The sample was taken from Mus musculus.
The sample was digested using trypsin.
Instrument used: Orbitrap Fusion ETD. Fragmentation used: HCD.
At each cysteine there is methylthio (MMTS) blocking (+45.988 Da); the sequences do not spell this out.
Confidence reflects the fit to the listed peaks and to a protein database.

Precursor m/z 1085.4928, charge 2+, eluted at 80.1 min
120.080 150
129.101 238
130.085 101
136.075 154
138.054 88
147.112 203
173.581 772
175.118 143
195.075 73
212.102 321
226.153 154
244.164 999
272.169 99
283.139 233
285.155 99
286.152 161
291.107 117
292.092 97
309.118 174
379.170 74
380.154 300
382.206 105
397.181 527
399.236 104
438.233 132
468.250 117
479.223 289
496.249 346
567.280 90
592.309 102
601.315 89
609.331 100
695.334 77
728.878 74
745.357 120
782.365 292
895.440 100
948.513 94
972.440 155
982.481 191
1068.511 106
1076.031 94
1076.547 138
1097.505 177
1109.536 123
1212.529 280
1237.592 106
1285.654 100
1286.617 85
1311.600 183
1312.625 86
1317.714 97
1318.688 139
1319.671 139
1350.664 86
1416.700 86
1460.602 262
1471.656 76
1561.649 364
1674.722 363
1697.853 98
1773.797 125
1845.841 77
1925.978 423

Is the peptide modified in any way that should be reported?
No reportable modification.

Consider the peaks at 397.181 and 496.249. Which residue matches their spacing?
Difference 99.068, in line with valine (V) (residue mass 99.068).

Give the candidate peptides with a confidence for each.
- NPNAVLTCVDDSLSQEYQK: 0.99

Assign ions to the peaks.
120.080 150 ?
129.101 238 y1-H2O
130.085 101 y1-NH3
136.075 154 immonium Y
138.054 88 ?
147.112 203 y1
173.581 772 ?
175.118 143 ?
195.075 73 b2-NH3
212.102 321 b2
226.153 154 ?
244.164 999 ?
272.169 99 ?
283.139 233 int(PNA)
285.155 99 int(NAV)
286.152 161 ?
291.107 117 ?
292.092 97 ?
309.118 174 b3-NH3
379.170 74 b4-H2O
380.154 300 b4-NH3
382.206 105 int(PNAV)
397.181 527 b4
399.236 104 ?
438.233 132 y3
468.250 117 ?
479.223 289 b5-NH3
496.249 346 b5
567.280 90 y4
592.309 102 b6-NH3
601.315 89 ?
609.331 100 b6
695.334 77 y5
728.878 74 ?
745.357 120 ?
782.365 292 y6
895.440 100 y7
948.513 94 ?
972.440 155 ?
982.481 191 y8
1068.511 106 ?
1076.031 94 ?
1076.547 138 ?
1097.505 177 y9
1109.536 123 ?
1212.529 280 y10
1237.592 106 ?
1285.654 100 ?
1286.617 85 ?
1311.600 183 y11
1312.625 86 ?
1317.714 97 ?
1318.688 139 ?
1319.671 139 ?
1350.664 86 ?
1416.700 86 ?
1460.602 262 y12
1471.656 76 ?
1561.649 364 y13
1674.722 363 y14
1697.853 98 ?
1773.797 125 y15
1845.841 77 ?
1925.978 423 ?